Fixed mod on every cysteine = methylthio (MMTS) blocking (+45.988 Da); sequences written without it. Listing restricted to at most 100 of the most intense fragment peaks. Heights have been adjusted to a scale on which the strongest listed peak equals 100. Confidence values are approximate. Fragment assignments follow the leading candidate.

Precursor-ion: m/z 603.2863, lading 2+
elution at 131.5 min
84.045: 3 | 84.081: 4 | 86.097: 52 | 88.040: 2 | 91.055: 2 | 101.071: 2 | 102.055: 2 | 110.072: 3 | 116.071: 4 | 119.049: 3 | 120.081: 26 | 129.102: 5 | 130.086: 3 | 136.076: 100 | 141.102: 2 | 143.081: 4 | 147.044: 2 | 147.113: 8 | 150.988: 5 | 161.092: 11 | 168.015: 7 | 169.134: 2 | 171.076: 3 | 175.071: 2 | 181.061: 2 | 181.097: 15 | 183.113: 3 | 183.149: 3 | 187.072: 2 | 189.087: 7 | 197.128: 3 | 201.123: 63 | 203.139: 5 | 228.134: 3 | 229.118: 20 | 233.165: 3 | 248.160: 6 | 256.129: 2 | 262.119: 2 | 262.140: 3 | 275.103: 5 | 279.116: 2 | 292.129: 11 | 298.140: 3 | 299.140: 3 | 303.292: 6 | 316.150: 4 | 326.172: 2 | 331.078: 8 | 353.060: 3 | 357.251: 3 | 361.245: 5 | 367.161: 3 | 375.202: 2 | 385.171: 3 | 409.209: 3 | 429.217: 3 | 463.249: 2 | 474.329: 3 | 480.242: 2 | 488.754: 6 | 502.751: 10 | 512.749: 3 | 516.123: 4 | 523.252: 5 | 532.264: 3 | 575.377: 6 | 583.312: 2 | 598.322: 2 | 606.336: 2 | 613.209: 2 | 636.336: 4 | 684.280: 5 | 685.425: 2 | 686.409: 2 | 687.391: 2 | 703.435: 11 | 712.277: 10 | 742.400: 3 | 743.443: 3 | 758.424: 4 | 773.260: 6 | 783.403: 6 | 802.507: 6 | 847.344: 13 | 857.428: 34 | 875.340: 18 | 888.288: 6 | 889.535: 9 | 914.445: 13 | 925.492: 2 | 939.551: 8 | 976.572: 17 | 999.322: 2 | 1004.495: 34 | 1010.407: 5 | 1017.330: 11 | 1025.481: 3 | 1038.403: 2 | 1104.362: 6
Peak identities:
147.113  y1 +K
262.140  y2 +D
409.209  y3 +F
523.252  y4 +N
636.336  y5 +L
783.403  y6 +F
914.445  y7 +M
292.129  b2 +YQ
129.102  y1-H2O
130.086  y1-NH3
1025.481  y8-NH3
512.749  y8-H2O++
275.103  b2-NH3
375.202  internal FLN
84.045  imm Q-NH3
84.081  imm K-NH3
86.097  imm L/I
88.040  imm D
101.071  imm Q
120.081  imm F
136.076  imm Y
Assignment: YQMFLNFDK
Estimated confidence: 99%
Next best: none close
PTMs: none | Molecular formula: C57H80N12O15S | Theoretical neutral mass: 1204.5587 Da | Bonds covered: 7 of 8 | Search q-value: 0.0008 | Source protein: Probable helicase senataxin (Setx, A2AKX3) | Precursor neutral mass: 1204.558 Da
Another precursor seems to contribute: DLSSVQTLLTK (2+), giving b2 229.118, y2 248.160, b3 316.150, y3 361.245, y4 474.329, y5 575.377, y6 703.435, y7 802.507, y8 889.535, y9 976.572

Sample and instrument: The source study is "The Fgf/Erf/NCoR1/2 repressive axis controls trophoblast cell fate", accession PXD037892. Sample species: Mus musculus. Experimental condition: strain: TSGFP trophoblast stem cell line; material: trophoblast stem cells; genotype: Tbl1x-3xFlag overexpression; treatment: PD0325901; dose: 3 µM; extract: anti-FLAG co-immunoprecipitation of nuclear extract, on-bead digest; method: Q Exactive HF. Proteins were proteolysed with trypsin. Fragmented by HCD.